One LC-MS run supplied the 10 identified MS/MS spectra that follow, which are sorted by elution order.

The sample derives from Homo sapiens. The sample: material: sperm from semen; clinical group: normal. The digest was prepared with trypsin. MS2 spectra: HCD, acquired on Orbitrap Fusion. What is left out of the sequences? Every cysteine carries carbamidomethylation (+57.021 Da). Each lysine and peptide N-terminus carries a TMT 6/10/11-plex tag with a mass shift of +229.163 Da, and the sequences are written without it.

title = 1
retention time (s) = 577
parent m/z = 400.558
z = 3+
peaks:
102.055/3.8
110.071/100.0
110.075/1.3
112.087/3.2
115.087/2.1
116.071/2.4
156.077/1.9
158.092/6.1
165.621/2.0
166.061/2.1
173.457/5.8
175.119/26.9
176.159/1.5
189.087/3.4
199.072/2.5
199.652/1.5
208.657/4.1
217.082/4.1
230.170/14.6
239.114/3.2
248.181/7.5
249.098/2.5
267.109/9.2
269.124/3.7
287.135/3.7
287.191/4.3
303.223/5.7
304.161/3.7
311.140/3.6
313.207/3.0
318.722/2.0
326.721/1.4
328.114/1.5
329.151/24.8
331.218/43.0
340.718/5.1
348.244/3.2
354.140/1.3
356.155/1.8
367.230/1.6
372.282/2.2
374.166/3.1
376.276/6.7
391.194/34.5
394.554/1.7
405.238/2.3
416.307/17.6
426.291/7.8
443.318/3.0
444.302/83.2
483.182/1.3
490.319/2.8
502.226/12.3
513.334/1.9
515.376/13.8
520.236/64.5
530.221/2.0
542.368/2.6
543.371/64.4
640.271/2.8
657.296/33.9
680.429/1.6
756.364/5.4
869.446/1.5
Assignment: TIVHESER [confident]
Monoisotopic mass: 1198.6509 Da
Bond coverage: 7 of 7
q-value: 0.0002
From protein: COP9 signalosome complex subunit 4 (COPS4, Q9BT78)
Protein positions: 215-222
Residues the ladder does not order: none
Ion assignments: 102.055: E immonium | 110.071: H immonium | 112.087: R-NH3 immonium | 158.092: y1-NH3 | 175.119: y1 | 189.087: int. ES-CO | 199.072: int. ES-H2O | 217.082: int. ES | 230.170: cleaved tag | 239.114: int. HE-CO | 249.098: int. HE-H2O | 267.109: int. HE | 287.135: y2-NH3 | 303.223: a1 | 304.161: y2 | 329.151: y5²⁺ | 331.218: b1 | 340.718: b4²⁺ | 354.140: int. HES | 374.166: y3-NH3 | 391.194: y3 | 394.554: precursor-H2O³⁺ | 405.238: b5²⁺ | 416.307: a2 | 426.291: b2-H2O | 444.302: b2 | 483.182: int. HESE | 502.226: y4-H2O | 515.376: a3 | 520.236: y4 | 543.371: b3 | 640.271: y5-NH3 | 657.296: y5 | 680.429: b4 | 756.364: y6 | 869.446: y7

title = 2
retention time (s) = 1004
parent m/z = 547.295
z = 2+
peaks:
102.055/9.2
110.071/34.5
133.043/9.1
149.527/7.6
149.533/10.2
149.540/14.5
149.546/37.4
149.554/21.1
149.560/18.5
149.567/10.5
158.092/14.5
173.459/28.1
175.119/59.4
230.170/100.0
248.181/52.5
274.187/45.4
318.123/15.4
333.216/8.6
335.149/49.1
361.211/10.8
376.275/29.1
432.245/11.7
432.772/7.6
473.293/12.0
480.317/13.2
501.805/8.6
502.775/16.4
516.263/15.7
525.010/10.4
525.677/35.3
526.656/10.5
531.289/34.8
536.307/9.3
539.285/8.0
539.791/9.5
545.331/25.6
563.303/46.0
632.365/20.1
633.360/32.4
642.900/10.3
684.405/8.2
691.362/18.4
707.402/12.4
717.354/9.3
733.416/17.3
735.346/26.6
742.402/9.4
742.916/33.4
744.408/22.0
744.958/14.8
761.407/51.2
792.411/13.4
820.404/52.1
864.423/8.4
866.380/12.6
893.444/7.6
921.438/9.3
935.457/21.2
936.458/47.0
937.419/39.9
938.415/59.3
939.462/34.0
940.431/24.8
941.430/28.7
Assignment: FADQEVR [probable]
Monoisotopic mass: 1092.5767 Da
Bond coverage: 5 of 6
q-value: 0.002
From protein: Phosphatidylinositol 4-phosphate 3-kinase C2 domain-containing subunit alpha (PIK3C2A, O00443)
Protein positions: 950-956
Residues the ladder does not order: A2-D3
Ion assignments: 102.055: E immonium | 158.092: y1-NH3 | 175.119: y1 | 230.170: cleaved tag | 274.187: y2 | 531.289: y4 | 563.303: b3 | 691.362: b4 | 717.354: y6 | 792.411: a5 | 820.404: b5

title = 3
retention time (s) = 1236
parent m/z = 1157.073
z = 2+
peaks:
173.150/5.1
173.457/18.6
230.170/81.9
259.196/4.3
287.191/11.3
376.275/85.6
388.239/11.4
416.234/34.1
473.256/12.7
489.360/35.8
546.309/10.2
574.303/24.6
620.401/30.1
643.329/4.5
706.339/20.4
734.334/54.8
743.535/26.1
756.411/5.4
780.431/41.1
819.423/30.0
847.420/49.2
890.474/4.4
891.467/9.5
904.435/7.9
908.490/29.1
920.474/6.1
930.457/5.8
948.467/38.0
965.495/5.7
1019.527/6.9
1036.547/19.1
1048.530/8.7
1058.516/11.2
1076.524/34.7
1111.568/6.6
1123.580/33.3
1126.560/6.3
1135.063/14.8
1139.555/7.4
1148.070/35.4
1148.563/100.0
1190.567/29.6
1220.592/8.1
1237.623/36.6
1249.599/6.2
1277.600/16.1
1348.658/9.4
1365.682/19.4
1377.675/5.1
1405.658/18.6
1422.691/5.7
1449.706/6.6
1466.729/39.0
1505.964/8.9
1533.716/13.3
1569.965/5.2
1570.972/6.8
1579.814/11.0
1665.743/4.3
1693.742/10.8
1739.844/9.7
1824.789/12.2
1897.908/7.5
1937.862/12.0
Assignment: GEGTCITQNSQQCMLK [confident]
Monoisotopic mass: 2312.1329 Da
Bond coverage: 15 of 15
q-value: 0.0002
From protein: Acrosomal protein SP-10 (ACRV1, P26436)
Protein positions: 205-220
Residues the ladder does not order: none
Ion assignments: 230.170: cleaved tag | 259.196: a1 | 287.191: b1 | 376.275: y1 | 388.239: a2 | 416.234: b2 | 473.256: b3 | 489.360: y2 | 546.309: a4 | 574.303: b4 | 620.401: y3 | 706.339: a5 | 734.334: b5 | 780.431: y4 | 819.423: a6 | 847.420: b6 | 891.467: y5-NH3 | 908.490: y5 | 920.474: a7 | 930.457: b7-H2O | 948.467: b7 | 1019.527: y6-NH3 | 1036.547: y6 | 1048.530: a8 | 1058.516: b8-H2O | 1076.524: b8 | 1123.580: y7 | 1148.070: precursor-H2O²⁺ | 1148.563: precursor-NH3²⁺ | 1190.567: b9 | 1220.592: y8-NH3 | 1237.623: y8 | 1249.599: a10 | 1277.600: b10 | 1348.658: y9-NH3 | 1365.682: y9 | 1405.658: b11 | 1449.706: y10-NH3 | 1466.729: y10 | 1533.716: b12 | 1579.814: y11 | 1665.743: a13 | 1693.742: b13 | 1739.844: y12 | 1824.789: b14 | 1897.908: y14 | 1937.862: b15

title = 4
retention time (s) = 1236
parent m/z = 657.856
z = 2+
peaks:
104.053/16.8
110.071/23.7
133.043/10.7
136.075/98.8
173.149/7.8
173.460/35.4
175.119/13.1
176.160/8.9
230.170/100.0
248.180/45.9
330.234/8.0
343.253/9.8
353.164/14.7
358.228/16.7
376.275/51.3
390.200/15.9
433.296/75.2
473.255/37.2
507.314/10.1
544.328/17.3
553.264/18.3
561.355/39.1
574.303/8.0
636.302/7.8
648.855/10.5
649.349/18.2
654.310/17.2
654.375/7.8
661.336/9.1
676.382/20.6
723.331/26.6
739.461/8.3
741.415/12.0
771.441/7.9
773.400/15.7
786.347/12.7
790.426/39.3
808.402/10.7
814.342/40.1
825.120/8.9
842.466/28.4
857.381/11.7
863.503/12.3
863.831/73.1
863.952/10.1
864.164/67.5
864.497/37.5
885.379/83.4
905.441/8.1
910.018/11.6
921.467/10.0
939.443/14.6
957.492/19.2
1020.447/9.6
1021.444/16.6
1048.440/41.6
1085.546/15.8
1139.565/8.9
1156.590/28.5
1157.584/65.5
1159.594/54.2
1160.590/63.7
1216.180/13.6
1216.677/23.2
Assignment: QDTSFMK [probable]
Monoisotopic mass: 1313.7055 Da
Bond coverage: 6 of 6
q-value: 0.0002
From protein: Protein EFR3 homolog A (EFR3A, Q14156)
Protein positions: 518-524
Residues the ladder does not order: none
Ion assignments: 104.053: M immonium | 230.170: cleaved tag | 330.234: a1 | 358.228: b1 | 376.275: y1 | 473.255: b2 | 507.314: y2 | 574.303: b3 | 648.855: precursor-H2O²⁺ | 649.349: precursor-NH3²⁺ | 661.336: b4 | 741.415: y4 | 808.402: b5 | 842.466: y5 | 939.443: b6 | 957.492: y6

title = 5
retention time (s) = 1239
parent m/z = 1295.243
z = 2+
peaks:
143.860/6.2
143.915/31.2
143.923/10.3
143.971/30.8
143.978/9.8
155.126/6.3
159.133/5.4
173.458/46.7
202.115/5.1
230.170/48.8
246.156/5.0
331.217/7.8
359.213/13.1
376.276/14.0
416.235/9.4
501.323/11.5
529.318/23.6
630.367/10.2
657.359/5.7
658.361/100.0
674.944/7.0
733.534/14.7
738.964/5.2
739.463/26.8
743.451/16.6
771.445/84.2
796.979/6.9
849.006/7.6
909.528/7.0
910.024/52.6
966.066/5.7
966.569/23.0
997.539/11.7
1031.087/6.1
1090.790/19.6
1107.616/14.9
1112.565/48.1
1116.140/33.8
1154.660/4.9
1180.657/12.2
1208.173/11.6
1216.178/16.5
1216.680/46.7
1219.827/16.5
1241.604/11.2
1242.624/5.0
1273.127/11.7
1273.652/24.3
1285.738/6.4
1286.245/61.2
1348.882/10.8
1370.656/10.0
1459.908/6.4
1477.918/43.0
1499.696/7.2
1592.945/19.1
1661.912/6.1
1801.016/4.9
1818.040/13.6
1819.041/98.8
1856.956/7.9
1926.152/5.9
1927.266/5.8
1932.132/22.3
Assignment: EGLELPEDEEEKKK [confident]
Monoisotopic mass: 2588.4720 Da
Bond coverage: 12 of 13
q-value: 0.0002
Residues the ladder does not order: P6-E7
Ion assignments: 230.170: cleaved tag | 331.217: a1 | 359.213: b1 | 376.276: y1 | 416.235: b2 | 501.323: a3 | 529.318: b3 | 630.367: a4 | 658.361: b4 | 733.534: y2 | 743.451: a5 | 771.445: b5 | 796.979: y7²⁺ | 910.024: y9²⁺ | 966.569: y10²⁺ | 997.539: b7 | 1031.087: y11²⁺ | 1090.790: y3 | 1107.616: b13²⁺ | 1112.565: b8 | 1116.140: y13²⁺ | 1219.827: y4 | 1241.604: b9 | 1286.245: precursor-H2O²⁺ | 1348.882: y5 | 1370.656: b10 | 1459.908: y6-H2O | 1477.918: y6 | 1499.696: b11 | 1592.945: y7 | 1801.016: y9-H2O | 1819.041: y9 | 1856.956: b12 | 1932.132: y10

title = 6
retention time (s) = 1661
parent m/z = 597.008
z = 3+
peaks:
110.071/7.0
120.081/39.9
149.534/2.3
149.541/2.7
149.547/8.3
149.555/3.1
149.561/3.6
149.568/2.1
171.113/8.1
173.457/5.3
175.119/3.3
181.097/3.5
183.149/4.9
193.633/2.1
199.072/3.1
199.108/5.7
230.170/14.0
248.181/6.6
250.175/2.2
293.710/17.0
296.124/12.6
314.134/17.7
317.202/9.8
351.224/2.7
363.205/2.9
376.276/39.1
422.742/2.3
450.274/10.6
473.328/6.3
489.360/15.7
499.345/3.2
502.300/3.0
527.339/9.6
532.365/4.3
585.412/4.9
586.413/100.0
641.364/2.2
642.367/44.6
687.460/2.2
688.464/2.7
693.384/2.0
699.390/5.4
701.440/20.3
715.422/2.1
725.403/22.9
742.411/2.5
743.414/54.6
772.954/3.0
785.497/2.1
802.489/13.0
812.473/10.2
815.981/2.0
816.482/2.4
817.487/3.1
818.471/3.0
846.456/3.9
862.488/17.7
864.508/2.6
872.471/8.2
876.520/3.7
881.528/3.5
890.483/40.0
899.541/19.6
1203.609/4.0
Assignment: SPIDTFPTDPIK [confident]
Monoisotopic mass: 1788.0075 Da
Bond coverage: 10 of 11
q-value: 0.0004
From protein: Prostatic acid phosphatase (ACP3, P15309)
Protein positions: 48-59
Residues the ladder does not order: P2-I3
Ion assignments: 120.081: F immonium | 171.113: int. PT-CO | 181.097: int. PT-H2O | 199.108: int. PT | 230.170: cleaved tag | 293.710: y3²⁺ | 296.124: int. PTD-H2O | 314.134: int. PTD | 317.202: b1 | 351.224: y4²⁺ | 376.276: y1 | 450.274: y6²⁺ | 489.360: y2 | 499.345: a3 | 527.339: b3 | 586.413: y3 | 642.367: b4 | 701.440: y4 | 715.422: a5 | 725.403: b5-H2O | 743.414: b5 | 802.489: y5 | 862.488: a6 | 872.471: b6-H2O | 881.528: y6-H2O | 890.483: b6 | 899.541: y6 | 1203.609: b9

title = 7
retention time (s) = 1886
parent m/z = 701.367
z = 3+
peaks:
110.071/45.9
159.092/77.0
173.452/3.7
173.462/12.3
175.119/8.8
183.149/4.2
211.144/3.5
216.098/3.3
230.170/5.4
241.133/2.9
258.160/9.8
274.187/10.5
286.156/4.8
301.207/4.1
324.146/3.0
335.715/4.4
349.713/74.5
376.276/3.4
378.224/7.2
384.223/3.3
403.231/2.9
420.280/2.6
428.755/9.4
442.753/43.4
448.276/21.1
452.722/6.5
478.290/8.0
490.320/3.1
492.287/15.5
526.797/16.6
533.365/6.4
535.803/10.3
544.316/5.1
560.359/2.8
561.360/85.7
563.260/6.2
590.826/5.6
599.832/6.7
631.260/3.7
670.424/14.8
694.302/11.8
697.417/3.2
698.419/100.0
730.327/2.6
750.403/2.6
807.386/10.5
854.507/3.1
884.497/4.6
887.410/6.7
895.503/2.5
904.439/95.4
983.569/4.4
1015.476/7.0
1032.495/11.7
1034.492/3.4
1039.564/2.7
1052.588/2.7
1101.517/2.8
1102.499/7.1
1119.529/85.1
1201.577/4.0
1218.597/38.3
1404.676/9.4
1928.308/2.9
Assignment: AFIHWVSQPLMCEVR [confident]
Monoisotopic mass: 2101.0804 Da
Bond coverage: 14 of 14
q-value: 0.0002
From protein: Glutamine--tRNA ligase (QARS1, P47897)
Protein positions: 676-690
Residues the ladder does not order: none
Ion assignments: 110.071: H immonium | 159.092: W immonium | 175.119: y1 | 183.149: int. PL-CO | 211.144: int. PL | 216.098: int. SQ | 230.170: cleaved tag | 258.160: int. WV-CO | 274.187: y2 | 286.156: int. WV | 301.207: b1 | 324.146: int. HW | 349.713: b4²⁺ | 403.231: y3 | 420.280: a2 | 442.753: b5²⁺ | 448.276: b2 | 452.722: y7²⁺ | 492.287: b6²⁺ | 526.797: b7-H2O²⁺ | 533.365: a3 | 535.803: b7²⁺ | 561.360: b3 | 563.260: y4 | 590.826: b8-H2O²⁺ | 599.832: b8²⁺ | 631.260: int. PLMCE | 670.424: a4 | 694.302: y5 | 698.419: b4 | 730.327: int. PLMCEV | 807.386: y6 | 884.497: b5 | 887.410: y7-NH3 | 904.439: y7 | 983.569: b6 | 1015.476: y8-NH3 | 1032.495: y8 | 1052.588: b7-H2O | 1101.517: y9-H2O | 1102.499: y9-NH3 | 1119.529: y9 | 1201.577: y10-NH3 | 1218.597: y10 | 1404.676: y11

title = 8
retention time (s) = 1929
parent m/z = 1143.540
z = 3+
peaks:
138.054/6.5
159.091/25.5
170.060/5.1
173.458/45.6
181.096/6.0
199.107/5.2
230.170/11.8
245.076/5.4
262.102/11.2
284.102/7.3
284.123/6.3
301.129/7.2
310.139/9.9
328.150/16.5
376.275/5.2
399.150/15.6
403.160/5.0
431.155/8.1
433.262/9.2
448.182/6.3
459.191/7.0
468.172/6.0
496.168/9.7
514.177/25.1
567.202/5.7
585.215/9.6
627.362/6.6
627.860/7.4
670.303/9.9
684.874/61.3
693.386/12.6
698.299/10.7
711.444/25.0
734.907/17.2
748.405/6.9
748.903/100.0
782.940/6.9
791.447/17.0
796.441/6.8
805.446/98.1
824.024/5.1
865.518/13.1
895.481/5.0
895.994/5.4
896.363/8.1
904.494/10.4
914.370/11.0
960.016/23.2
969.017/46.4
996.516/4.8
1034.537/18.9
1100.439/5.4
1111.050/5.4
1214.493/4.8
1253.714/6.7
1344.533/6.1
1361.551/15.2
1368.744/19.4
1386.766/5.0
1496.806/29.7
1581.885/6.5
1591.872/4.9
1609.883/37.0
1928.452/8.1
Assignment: YKDSTSLDQLPTEMPGEDDALSEWNE [probable]
Monoisotopic mass: 3427.6019 Da
Bond coverage: 10 of 25
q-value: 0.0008
From protein: Sperm acrosome membrane-associated protein 1 (SPACA1, Q9HBV2)
Protein positions: 269-294
Residues the ladder does not order: Y1-D3, S4-L7, P11-T12, P15-E23, N25-E26
Ion assignments: 159.091: W immonium | 181.096: int. PT-H2O | 199.107: int. PT | 230.170: cleaved tag | 245.076: y2-NH3 | 262.102: y2 | 284.123: int. PGE | 301.129: int. WN | 310.139: int. PTE-H2O | 328.150: int. PTE | 399.150: int. PGED | 403.160: int. SEW | 431.155: y3-NH3 | 433.262: b3²⁺ | 448.182: y3 | 459.191: int. PTEM | 514.177: int. PGEDD | 585.215: int. PGEDDA | 627.362: b7²⁺ | 627.860: b7²⁺ 13C | 684.874: b8²⁺ | 748.903: b9²⁺ | 796.441: b10-H2O²⁺ | 805.446: b10²⁺ | 865.518: b3 | 904.494: b12²⁺ | 960.016: b13-H2O²⁺ | 969.017: b13²⁺ | 1034.537: b14²⁺ | 1253.714: b7 | 1344.533: y12-NH3 | 1361.551: y12 | 1368.744: b8 | 1496.806: b9 | 1581.885: a10 | 1591.872: b10-H2O | 1609.883: b10

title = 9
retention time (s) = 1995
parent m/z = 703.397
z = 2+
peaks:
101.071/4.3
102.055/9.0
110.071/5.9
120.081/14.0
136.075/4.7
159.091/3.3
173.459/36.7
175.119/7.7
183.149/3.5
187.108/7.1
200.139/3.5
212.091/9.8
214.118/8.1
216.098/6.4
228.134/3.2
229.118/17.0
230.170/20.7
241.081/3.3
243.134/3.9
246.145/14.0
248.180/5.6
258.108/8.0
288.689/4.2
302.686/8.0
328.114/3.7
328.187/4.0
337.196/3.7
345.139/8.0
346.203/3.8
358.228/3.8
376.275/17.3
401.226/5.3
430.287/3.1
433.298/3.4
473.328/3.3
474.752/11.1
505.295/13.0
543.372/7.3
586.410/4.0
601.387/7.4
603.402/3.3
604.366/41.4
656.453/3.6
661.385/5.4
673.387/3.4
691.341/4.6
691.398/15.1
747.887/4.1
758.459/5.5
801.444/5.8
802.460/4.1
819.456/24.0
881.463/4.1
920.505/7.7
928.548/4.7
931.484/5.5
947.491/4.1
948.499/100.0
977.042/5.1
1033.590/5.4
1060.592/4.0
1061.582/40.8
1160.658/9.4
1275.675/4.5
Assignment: QFVSQELVNL [confident]
Monoisotopic mass: 1404.7816 Da
Bond coverage: 8 of 9
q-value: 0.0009
From protein: Alpha/beta hydrolase domain-containing protein 17B (ABHD17B, Q5VST6)
Protein positions: 279-288
Residues the ladder does not order: N9-L10
Ion assignments: 101.071: Q immonium | 102.055: E immonium | 120.081: F immonium | 187.108: int. VS | 214.118: int. VN | 216.098: int. SQ | 228.134: y2-H2O | 229.118: y2-NH3 | 230.170: cleaved tag | 243.134: int. EL | 246.145: y2 | 258.108: int. QE | 328.187: y3-NH3 | 345.139: int. SQE | 358.228: b1 | 505.295: b2 | 604.366: b3 | 673.387: b4-H2O | 691.398: b4 | 801.444: b5-H2O | 819.456: b5 | 920.505: a6 | 948.499: b6 | 1033.590: a7 | 1061.582: b7 | 1160.658: b8

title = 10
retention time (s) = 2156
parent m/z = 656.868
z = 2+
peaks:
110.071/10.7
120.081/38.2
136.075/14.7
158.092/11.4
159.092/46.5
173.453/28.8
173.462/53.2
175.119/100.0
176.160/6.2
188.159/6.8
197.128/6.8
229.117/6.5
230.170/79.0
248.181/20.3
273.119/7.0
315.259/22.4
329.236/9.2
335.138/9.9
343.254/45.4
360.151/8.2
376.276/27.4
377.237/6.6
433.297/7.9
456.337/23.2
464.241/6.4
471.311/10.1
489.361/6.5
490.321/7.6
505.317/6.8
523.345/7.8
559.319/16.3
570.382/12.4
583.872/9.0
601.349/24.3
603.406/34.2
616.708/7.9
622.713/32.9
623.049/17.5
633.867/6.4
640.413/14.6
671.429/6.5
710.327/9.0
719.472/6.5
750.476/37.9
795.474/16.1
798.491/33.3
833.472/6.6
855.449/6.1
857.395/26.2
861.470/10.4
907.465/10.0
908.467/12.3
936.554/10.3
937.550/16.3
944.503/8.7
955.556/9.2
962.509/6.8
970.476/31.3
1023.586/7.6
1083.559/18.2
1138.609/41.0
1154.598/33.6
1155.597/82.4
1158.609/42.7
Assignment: LLFFWSDR [confident]
Monoisotopic mass: 1311.7178 Da
Bond coverage: 7 of 7
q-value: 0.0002
Residues the ladder does not order: none
Ion assignments: 120.081: F immonium | 158.092: y1-NH3 | 159.092: W immonium | 175.119: y1 | 230.170: cleaved tag | 273.119: y2-NH3 | 315.259: a1 | 343.254: b1 | 360.151: y3-NH3 | 456.337: b2 | 603.406: b3 | 710.327: y5 | 750.476: b4 | 857.395: y6 | 936.554: b5 | 970.476: y7 | 1023.586: b6 | 1138.609: b7